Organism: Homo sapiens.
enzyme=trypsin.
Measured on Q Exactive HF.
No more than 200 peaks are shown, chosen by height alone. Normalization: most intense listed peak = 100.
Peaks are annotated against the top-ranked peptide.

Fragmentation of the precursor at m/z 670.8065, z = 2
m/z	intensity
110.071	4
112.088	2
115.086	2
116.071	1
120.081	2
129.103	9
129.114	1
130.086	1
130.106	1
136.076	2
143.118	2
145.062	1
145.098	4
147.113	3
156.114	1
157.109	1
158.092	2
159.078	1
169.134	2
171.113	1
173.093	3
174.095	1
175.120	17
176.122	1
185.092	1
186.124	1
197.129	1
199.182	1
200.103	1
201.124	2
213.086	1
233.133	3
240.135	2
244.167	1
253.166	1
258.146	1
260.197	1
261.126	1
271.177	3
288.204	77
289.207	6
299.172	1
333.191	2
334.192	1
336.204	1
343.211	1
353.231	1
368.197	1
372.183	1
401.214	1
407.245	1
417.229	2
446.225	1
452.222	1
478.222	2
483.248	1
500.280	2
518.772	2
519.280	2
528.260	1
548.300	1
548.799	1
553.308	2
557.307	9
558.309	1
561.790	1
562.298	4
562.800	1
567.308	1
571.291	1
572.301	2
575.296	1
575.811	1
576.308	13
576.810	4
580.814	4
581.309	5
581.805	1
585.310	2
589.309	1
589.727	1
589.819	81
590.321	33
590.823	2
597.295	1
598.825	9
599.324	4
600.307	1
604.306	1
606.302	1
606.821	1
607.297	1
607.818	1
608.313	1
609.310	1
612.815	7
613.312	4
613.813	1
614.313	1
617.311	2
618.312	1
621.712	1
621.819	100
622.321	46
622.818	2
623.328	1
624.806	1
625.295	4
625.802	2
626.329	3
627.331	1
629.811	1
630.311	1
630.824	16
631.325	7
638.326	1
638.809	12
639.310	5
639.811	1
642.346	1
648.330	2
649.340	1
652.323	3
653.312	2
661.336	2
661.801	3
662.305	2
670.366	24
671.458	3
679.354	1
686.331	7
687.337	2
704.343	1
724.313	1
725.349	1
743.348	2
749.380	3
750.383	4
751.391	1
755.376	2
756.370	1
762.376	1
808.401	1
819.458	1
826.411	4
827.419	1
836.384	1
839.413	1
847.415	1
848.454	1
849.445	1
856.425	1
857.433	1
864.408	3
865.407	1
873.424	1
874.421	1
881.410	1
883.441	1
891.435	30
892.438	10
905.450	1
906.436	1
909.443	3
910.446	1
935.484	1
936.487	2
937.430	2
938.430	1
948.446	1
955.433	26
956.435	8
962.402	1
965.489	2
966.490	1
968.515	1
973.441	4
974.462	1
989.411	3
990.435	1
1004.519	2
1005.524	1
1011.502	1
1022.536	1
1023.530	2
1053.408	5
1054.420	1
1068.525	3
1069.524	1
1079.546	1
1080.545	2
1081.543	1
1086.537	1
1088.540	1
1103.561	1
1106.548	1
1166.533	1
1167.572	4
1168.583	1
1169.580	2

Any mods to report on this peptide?
Yep: oxidation on M1 and phosphorylation on S6.

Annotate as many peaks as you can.
112.09: immonium R-17
129.11: immonium R
157.11: y1-18
158.09: y1-17
175.12: y1
176.12: y1 13C
185.09: internal PD-28
197.13: b2-64
213.09: internal PD
233.13: a2
261.13: b2
271.18: y2-17
288.20: y2
289.21: y2 13C
353.23: b3-64
372.18: b7-98^2+
417.23: b3
478.22: b9-98^2+
500.28: y4
548.30: y10-98^2+
548.80: y10-98^2+ 13C
553.31: b5-64
557.31: y5
558.31: y5 13C
597.30: y10^2+
617.31: b5
618.31: b5 13C
621.82: parent-98^2+
622.32: parent-98^2+ 13C
622.82: parent-98^2+ 13C2
626.33: y6-98
627.33: y6-98 13C
638.81: parent-64^2+
639.31: parent-64^2+ 13C
639.81: parent-64^2+ 13C2
661.80: parent-18^2+
662.31: parent-18^2+ 13C
686.33: b6-98
687.34: b6-98 13C
743.35: b7-98
755.38: y7-98
826.41: y8-98
827.42: y8-98 13C
955.43: b9-98
956.44: b9-98 13C
989.41: b9-64
1053.41: b9
1054.42: b9 13C
1068.53: b10-98
1069.52: b10-98 13C

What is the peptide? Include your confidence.
M[Oxidation]IRAES[Phospho]GPDLR
Confidence: very strong
Not ruled out: none

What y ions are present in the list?
y1, y2, y4, y5 and y10.